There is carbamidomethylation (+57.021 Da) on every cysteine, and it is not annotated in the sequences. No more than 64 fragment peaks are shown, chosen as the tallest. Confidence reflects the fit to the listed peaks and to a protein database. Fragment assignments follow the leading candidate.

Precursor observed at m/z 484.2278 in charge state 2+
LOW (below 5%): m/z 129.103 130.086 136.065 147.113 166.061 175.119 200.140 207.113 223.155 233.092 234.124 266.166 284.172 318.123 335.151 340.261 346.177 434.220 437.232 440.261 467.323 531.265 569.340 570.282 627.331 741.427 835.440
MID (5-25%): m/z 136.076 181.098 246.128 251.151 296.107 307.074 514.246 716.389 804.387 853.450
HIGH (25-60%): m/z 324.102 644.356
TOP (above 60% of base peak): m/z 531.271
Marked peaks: 175.119 y(1) +R, 335.151 y(2) +C, 434.220 y(3) +V, 531.271 y(4) +P, 644.356 y(5) +I, 804.387 y(6) +C, 324.102 b(2) +YC, 318.123 y(2)-NH3, 514.246 y(4)-NH3, 627.331 y(5)-NH3, 296.107 a(2), 136.076 imm Y
Best match: YCIPVCR, 99%
Modified residues: only the fixed ones | Monoisotopic mass: 966.4415 Da | Error: -0.5 ppm | Matched intensity: 65% | Bond coverage: 6 of 6 | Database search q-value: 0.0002 | Neutral mass: 966.441 Da

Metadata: The study's record names Spodoptera frugiperda and Trichoplusia ni. Sample details: strain: High Five; material: cells; extract: tryptic peptides, high pH reversed-phase prefractionated; method: MaxQuant Andromeda peak list, HCD FTMS. The protein sample was treated with trypsin for digestion. Note that fragments of known charge are reported as if singly charged.